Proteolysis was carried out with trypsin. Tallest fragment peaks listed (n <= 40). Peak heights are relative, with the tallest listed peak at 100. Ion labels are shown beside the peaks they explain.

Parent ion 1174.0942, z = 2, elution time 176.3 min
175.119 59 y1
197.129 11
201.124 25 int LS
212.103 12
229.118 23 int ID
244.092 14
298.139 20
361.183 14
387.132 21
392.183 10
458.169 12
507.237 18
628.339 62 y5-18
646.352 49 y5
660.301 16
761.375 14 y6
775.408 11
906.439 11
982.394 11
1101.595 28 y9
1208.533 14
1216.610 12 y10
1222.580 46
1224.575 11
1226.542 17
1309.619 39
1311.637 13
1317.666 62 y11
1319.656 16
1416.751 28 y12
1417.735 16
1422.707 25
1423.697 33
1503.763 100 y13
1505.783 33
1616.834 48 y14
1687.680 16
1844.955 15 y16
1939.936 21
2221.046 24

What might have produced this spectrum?
STSNIDLLSVTDLNLDTIQER
Confidence: very likely
Also possible: none

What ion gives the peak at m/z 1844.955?
m/z 1844.955 is assigned as y16, that is, the last 16 residues (DLLSVTDLNLDTIQER), charge 1+.